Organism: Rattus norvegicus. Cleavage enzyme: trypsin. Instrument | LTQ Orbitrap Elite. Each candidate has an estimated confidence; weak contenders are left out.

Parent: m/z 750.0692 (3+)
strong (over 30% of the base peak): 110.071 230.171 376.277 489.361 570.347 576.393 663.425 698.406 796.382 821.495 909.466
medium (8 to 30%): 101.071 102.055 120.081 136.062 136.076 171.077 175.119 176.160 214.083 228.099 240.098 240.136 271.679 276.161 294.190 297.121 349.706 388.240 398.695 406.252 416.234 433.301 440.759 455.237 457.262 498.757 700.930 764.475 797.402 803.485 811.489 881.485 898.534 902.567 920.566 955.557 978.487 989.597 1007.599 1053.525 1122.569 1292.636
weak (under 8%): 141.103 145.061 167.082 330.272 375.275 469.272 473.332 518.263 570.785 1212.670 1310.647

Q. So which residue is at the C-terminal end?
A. Residue: lysine (K).

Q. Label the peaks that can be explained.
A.
  821.495 y6+
  376.277 y1+
  230.171 intact tag
  796.382 b5+
  489.361 y2+
  663.425 y4+
  576.393 y3+
  698.406 b5-H3PO4+
  570.347 b4-H3PO4+
  909.466 b6+
  803.485 y6-H2O+
  764.475 y5+
  811.489 b6-H3PO4+
  457.262 b3-H3PO4+
  978.487 b7-H2O+
  101.071 imm(Q)
  1007.599 y8+
  920.566 y7+
  388.240 b2+
  1053.525 b8+
  145.061 int SG

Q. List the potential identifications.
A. [TMT6plex]-TGS[Phospho]LQLSGSTSVGTSSLK[TMT6plex]
Confidence: high

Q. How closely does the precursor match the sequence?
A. The m/z calculates to 750.0661, so the error is +4.1 ppm.

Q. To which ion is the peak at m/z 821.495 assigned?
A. m/z 821.495 is y6+: the last 6 residues (GTSSLK), charge 1+.

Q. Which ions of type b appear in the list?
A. b2, b5, b6 and b8.